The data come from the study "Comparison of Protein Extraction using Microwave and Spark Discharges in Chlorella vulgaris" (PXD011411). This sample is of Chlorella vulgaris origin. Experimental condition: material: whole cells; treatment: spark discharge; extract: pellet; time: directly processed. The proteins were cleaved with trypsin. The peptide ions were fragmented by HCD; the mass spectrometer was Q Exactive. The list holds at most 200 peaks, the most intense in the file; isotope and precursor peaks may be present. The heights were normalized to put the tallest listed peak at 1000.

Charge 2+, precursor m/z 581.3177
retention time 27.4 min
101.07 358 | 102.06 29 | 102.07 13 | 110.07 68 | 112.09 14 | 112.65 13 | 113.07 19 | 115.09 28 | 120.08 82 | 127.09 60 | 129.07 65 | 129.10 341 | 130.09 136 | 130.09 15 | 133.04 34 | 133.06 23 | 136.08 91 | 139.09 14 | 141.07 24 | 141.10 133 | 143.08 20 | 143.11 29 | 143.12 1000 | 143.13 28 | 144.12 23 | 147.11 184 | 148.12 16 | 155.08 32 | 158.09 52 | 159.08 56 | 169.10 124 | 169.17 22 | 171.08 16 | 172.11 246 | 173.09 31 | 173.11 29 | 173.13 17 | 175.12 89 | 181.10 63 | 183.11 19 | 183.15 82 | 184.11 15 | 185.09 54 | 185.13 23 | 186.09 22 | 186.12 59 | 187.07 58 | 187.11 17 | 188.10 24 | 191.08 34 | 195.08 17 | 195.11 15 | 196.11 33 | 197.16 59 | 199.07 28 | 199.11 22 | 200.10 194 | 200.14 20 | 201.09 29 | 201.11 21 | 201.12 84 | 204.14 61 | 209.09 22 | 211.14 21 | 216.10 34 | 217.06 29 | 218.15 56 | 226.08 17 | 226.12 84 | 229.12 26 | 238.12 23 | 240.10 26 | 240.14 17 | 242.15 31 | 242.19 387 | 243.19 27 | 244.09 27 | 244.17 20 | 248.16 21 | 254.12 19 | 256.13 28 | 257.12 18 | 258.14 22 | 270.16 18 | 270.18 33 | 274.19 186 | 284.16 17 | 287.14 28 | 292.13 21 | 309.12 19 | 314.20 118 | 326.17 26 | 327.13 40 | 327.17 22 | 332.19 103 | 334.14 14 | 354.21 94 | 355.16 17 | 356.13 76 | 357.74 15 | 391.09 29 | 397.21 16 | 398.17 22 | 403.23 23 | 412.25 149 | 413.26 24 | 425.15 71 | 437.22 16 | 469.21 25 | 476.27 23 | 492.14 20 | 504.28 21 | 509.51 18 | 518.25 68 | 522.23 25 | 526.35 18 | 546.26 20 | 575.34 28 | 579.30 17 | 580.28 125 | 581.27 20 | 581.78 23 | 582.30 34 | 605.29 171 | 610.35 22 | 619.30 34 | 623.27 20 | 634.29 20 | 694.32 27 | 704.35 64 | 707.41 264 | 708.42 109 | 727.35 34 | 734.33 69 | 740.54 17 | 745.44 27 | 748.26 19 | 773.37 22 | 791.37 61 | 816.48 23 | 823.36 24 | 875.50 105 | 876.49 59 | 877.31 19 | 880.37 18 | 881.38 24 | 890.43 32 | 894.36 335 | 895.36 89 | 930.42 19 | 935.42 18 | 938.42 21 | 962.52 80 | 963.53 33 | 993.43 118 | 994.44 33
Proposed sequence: (cam)-AASPAPPTPPAK [likely]
Ions assigned:
y1: 147.11
y2: 218.15
y4: 412.25
y6: 610.35
y7: 707.41
y7++: 354.21
y9: 875.50
y10: 962.52
b1: 129.07
b2: 200.10
b3: 287.14
y1-H2O: 129.10
y1-NH3: 130.09
y2-H2O: 200.14
y2-NH3: 201.12
a1: 101.07
a2: 172.11
internal-ASP-H2O: 238.12
internal-ASP: 256.13
internal-ASPA: 327.17
a1 isotope: 102.07
y1 isotope: 148.12
a2 isotope: 173.11
b2 isotope: 201.11
y10 isotope: 963.53